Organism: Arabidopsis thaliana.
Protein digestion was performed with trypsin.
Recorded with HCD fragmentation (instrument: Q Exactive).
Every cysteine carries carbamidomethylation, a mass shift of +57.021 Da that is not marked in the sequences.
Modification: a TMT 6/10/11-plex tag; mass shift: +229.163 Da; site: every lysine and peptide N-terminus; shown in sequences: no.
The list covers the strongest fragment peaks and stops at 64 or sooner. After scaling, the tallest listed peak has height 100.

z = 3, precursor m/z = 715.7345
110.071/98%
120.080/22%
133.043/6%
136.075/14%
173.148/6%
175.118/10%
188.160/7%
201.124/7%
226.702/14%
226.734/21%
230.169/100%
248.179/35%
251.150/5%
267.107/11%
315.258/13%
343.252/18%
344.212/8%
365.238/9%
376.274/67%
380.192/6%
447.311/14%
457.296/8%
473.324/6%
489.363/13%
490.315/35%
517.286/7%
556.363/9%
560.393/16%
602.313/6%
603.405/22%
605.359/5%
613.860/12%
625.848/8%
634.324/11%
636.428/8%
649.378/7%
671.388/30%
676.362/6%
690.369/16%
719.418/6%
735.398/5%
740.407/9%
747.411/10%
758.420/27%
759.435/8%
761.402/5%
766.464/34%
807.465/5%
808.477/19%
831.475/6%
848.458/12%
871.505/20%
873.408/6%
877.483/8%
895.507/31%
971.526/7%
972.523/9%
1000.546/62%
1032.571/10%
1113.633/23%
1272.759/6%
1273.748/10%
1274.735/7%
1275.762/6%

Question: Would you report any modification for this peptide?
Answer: Modifications to report: none.

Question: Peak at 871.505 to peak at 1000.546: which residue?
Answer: The step is 129.041; glutamate (E) has residue mass 129.043 and matches it.

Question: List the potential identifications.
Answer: NLVDSLELHEYINK
Posterior probability: 99%
Lower-ranked matches: none in contention

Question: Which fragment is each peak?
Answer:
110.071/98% immonium H
120.080/22% ?
133.043/6% ?
136.075/14% immonium Y
173.148/6% ?
175.118/10% ?
188.160/7% ?
201.124/7% SL internal
226.702/14% ?
226.734/21% ?
230.169/100% intact tag
248.179/35% ?
251.150/5% LH internal
267.107/11% HE internal
315.258/13% ?
343.252/18% ?
344.212/8% b1+
365.238/9% ?
376.274/67% y1+
380.192/6% ELH internal
447.311/14% ?
457.296/8% b2+
473.324/6% ?
489.363/13% ?
490.315/35% y2+
517.286/7% ?
556.363/9% b3+
560.393/16% ?
602.313/6% ?
603.405/22% y3+
605.359/5% ?
613.860/12% ?
625.848/8% b9++
634.324/11% ?
636.428/8% ?
649.378/7% ?
671.388/30% b4+
676.362/6% ?
690.369/16% b10++
719.418/6% ?
735.398/5% ?
740.407/9% b5-H2O+
747.411/10% ?
758.420/27% b5+
759.435/8% b5+ 13C
761.402/5% ?
766.464/34% y4+
807.465/5% ?
808.477/19% ?
831.475/6% ?
848.458/12% ?
871.505/20% b6+
873.408/6% ?
877.483/8% ?
895.507/31% y5+
971.526/7% ?
972.523/9% ?
1000.546/62% b7+
1032.571/10% y6+
1113.633/23% b8+
1272.759/6% ?
1273.748/10% ?
1274.735/7% ?
1275.762/6% ?
Apparently also in the isolation window: TDTSITCETVGDFIK, 3+, precursor 715.71. Ions: y2+ 489.363, b4+ 634.324, y3+ 636.428, b5+ 747.411, y5+ 808.477, b6+ 848.458